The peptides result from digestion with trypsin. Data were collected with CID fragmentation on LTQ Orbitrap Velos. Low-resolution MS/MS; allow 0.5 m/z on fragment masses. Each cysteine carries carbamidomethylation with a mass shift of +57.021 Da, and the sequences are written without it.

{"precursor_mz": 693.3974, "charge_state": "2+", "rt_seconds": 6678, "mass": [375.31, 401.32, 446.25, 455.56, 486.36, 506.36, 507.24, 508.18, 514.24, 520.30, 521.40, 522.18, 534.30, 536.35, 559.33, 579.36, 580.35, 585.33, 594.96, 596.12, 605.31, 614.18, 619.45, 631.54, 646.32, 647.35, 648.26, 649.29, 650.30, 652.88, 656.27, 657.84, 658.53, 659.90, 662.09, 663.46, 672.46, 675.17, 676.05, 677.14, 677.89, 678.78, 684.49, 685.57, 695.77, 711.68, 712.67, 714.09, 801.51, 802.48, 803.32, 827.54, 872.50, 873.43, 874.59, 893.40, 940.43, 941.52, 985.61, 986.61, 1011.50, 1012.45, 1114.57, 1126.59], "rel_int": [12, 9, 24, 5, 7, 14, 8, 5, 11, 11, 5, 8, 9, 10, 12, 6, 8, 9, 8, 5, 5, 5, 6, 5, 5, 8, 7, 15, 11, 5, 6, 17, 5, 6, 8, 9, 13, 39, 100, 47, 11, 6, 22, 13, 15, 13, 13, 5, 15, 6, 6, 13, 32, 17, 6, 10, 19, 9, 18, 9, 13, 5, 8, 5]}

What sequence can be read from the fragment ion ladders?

The precursor m/z of 693.3974 at charge 2+ translates to a neutral mass of 1384.780 Da.

y fragments, read from the C-terminus, starting with one water and one proton (19.018):
y(n) 375.31: +356.29 = a gap, left open
y(n) 446.25: +70.94 = A
y(n) 559.33: +113.08 = L/I
y(n) 672.46: +113.13 = L/I
y(n) 801.51: +129.05 = E
y(n) 872.50: +70.99 = A
y(n) 985.61: +113.11 = L/I
y(n) 1114.57: +128.96 = E
Difference between MH+ and the last y ion: 271.22 = tentatively D + R, order unknown

In the b series, reading runs from the N-terminus and begins at a proton (1.007):
b(n) 514.24: +513.23 = a gap, left open
b(n) 585.33: +71.09 = A
b(n) 827.54: +242.21 = tentatively E + L/I, or K/Q + N, order unknown
b(n) 940.43: +112.89 = L/I
b(n) 1011.50: +71.07 = A
b(n) 1126.59: +115.09 = D
MH+ minus water minus the last b ion: 241.19 = tentatively K/Q + L/I, order unknown

Reading, N- to C-terminus: [271.22 Da]ELAELLAD[241.19 Da] (unresolved stretches are given as masses). Leu and Ile weigh the same, so both are written L.

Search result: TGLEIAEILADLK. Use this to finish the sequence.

The gap of 271.22 is TGL, calculated 271.153.
The gap of 241.19 is LK, calculated 241.179.
Calculated mass 1384.781 Da; observed 1384.780 Da.

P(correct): 0.99
Assignments:
375.31  y3
401.32  b4 or y7^2
446.25  y4
486.36  a5
514.24  b5
559.33  y5
585.33  b6
672.46  y6
684.49  p-H2O^2
801.51  y7
802.48  y7 iso1
827.54  b8
872.50  y8
873.43  y8 iso1
940.43  b9
941.52  b9 iso1
985.61  y9
986.61  y9 iso1
1011.50  b10
1012.45  b10 iso1
1114.57  y10
1126.59  b11